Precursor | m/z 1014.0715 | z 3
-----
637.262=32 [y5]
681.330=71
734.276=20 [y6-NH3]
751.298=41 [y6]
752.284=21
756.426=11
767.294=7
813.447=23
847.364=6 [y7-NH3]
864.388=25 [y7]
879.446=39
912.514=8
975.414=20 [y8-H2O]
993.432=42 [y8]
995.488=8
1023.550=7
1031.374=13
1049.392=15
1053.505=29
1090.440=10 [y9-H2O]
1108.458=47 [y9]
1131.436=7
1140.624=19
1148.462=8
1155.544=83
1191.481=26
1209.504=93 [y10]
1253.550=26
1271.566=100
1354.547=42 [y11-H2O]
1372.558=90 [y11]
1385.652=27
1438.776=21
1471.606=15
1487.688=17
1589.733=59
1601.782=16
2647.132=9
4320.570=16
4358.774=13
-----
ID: MMNQPM(ox)STMNEEEVYTDEINSEDMR
Match confidence: 0.30
Close rivals: MMNQPMSTM(ox)NEEEVYTDEINSEDMR (confidence 0.25); MM(ox)NQPMSTMNEEEVYTDEINSEDMR (confidence 0.20); M(ox)MNQPMSTMNEEEVYTDEINSEDMR (confidence 0.10)
Localization is not certain.
Observed mass: 3039.193 Da

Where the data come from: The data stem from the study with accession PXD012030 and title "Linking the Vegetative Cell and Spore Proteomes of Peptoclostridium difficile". Sample origin: Clostridioides difficile 630. Digestion: trypsin.